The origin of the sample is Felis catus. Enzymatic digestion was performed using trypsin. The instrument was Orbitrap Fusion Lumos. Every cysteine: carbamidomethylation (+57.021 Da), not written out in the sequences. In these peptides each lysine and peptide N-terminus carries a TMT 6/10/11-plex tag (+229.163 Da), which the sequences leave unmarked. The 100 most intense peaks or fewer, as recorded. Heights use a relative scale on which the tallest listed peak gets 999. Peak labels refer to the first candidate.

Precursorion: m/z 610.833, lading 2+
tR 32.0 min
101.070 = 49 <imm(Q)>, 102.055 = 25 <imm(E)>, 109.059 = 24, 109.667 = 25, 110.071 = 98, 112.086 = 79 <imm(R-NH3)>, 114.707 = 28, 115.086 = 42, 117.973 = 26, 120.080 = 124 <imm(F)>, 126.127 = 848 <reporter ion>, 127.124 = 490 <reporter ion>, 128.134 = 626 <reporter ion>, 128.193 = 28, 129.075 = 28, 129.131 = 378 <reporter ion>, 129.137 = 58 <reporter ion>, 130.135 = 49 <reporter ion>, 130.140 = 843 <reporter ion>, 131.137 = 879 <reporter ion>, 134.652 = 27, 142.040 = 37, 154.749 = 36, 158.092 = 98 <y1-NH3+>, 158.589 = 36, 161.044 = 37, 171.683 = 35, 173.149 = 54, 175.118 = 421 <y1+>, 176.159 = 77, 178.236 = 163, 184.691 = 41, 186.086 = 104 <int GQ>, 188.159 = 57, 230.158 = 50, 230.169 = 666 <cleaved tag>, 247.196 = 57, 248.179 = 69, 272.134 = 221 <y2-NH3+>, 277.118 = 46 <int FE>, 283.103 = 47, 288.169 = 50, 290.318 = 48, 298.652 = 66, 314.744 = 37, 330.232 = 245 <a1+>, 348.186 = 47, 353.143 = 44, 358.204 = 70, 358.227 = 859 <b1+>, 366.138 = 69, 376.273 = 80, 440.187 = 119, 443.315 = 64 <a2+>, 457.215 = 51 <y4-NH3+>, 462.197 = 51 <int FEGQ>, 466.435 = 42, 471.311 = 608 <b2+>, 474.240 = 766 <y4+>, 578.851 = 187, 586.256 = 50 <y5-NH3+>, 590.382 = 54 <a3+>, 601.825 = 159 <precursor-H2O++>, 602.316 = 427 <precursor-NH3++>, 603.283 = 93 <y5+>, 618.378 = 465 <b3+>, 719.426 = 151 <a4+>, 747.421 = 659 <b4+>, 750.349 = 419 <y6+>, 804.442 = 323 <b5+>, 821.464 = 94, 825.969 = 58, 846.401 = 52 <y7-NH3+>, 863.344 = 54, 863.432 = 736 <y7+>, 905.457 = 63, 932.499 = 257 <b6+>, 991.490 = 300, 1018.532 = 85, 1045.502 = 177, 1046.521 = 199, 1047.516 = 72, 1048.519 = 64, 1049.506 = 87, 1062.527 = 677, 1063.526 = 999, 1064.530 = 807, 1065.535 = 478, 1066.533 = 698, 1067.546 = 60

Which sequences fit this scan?
QIFEGQNR
Probability: 99%

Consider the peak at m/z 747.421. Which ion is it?
m/z 747.421 = b4+; the first 4 residues (QIFE), charge 1+.